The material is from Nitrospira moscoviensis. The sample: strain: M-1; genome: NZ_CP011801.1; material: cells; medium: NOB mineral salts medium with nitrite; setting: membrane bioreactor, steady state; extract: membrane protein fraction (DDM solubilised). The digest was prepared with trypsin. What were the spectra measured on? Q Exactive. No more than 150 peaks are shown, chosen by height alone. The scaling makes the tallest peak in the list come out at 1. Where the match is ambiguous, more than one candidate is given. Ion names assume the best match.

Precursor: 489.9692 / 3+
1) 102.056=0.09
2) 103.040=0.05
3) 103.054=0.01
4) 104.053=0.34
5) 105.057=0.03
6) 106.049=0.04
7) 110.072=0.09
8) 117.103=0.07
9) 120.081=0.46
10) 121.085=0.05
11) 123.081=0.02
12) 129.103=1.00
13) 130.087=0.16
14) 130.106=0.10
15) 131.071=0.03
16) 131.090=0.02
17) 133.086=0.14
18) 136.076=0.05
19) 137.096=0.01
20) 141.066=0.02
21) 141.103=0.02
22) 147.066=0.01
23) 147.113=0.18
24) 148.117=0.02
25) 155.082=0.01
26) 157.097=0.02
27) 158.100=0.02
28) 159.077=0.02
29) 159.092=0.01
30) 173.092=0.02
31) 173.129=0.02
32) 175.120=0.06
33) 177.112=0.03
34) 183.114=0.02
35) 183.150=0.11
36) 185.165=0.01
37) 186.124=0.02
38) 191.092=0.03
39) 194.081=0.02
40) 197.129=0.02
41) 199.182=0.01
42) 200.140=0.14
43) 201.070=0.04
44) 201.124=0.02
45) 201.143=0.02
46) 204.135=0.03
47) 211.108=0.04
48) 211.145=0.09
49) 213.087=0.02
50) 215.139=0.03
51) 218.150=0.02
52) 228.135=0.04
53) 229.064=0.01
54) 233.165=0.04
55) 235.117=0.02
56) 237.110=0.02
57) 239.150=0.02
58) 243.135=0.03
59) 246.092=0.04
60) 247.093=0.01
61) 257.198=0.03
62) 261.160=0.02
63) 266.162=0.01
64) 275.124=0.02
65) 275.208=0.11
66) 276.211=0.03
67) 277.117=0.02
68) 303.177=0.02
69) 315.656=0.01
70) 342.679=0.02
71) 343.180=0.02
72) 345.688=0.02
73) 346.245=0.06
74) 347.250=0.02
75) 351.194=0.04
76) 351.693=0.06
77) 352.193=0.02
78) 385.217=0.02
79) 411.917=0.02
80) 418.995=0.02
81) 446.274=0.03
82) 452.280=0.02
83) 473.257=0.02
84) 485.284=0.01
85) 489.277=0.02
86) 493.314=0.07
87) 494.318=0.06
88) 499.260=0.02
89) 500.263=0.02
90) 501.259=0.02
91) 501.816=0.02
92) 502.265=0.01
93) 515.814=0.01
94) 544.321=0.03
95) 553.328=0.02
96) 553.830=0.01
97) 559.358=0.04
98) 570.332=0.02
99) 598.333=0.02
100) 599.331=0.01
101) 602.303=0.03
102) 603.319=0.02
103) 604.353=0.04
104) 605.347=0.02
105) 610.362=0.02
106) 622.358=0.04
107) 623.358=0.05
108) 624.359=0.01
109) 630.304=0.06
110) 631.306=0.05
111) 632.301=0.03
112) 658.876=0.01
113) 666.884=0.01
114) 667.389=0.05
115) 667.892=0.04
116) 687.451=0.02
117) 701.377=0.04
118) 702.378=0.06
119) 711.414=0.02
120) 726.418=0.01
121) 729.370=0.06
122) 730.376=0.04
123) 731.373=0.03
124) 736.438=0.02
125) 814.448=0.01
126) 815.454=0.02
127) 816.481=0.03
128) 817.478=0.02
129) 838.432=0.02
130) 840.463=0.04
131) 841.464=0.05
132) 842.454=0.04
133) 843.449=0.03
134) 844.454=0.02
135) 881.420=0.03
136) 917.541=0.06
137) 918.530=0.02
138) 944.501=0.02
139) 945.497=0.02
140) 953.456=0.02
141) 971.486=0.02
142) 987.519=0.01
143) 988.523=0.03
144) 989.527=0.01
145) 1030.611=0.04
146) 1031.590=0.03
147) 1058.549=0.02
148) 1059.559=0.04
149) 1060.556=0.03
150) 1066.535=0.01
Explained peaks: 175.12 y1 +R, 446.27 y4 +TGL, 559.36 y5 +I, 687.45 y6 +K, 816.48 y7 +E, 917.54 y8 +T, 1030.61 y9 +L, 515.81 y9^2, 228.14 b2 +VQ, 211.11 b2-NH3, 553.33 b10-H2O^2, 200.14 a2, 102.06 Imm-E, 201.14 a2 13C, 553.83 b10-H2O^2 13C, 817.48 y7 13C
Proposed peptide: VQPLLTEKITGLR (90%)
Molecular formula: C66H118N18O19
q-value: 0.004
Protein match: Large ribosomal subunit protein uL23 (rplW, A0A0K2G9I7)
Protein positions: 10-22
Measured neutral mass: 1466.886 Da
Cleavage: one end was not made by the enzyme